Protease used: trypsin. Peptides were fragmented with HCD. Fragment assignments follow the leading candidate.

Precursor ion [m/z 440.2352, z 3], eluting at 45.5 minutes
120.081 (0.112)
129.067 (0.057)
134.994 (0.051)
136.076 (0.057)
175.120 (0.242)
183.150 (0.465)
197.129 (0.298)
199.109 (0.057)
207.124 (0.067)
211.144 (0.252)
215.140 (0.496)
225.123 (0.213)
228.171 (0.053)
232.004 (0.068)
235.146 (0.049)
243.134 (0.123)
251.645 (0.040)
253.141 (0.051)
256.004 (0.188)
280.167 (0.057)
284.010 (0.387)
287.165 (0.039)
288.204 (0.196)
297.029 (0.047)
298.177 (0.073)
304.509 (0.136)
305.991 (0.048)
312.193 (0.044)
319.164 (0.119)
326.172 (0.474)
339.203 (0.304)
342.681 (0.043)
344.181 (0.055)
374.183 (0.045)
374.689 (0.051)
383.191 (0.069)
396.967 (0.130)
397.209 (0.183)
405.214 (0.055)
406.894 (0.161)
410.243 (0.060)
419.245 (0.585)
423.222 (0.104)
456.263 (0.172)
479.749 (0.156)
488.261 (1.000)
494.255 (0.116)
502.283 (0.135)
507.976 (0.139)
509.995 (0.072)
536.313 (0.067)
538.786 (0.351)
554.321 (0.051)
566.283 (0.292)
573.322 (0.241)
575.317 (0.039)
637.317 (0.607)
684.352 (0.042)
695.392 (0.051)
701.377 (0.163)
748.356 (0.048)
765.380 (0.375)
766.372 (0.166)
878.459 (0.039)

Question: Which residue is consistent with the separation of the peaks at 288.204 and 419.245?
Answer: Between the peaks lies a gap of 131.041, matching methionine (M), for which the residue mass is 131.040.

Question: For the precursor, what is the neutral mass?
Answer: A neutral mass of 1317.684 Da follows from (m/z − 1.00728) × 3.

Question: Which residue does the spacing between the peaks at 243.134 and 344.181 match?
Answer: gap=101.047; residue=threonine (T); residue mass=101.048

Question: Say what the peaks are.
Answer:
- 488.261: y8²⁺
- 637.317: y5
- 419.245: y3
- 215.140: a2
- 326.172: b3-H2O
- 183.150: int PL-CO
- 765.380: y6
- 538.786: y9²⁺
- 339.203: int PLQ
- 566.283: y4
- 211.144: int PL
- 175.120: y1
- 573.322: y5-CH4SO
- 225.123: b2-H2O
- 288.204: y2
- 456.263: y8-CH4SO²⁺
- 701.377: y6-CH4SO
- 479.749: y8-NH3²⁺
- 502.283: y4-CH4SO
- 243.134: b2
- 319.164: y5²⁺
- 423.222: b4-H2O
- 383.191: y6²⁺
- 536.313: b5-H2O
- 410.243: int PLQA
- 199.109: int TP
- 344.181: b3
- 554.321: b5
- 748.356: y6-NH3
- 312.193: int LTP
- 287.165: y5-CH4SO²⁺
- 878.459: y7

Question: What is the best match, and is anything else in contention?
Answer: ELTPLQAM(+15.99)MLR, probability 0.99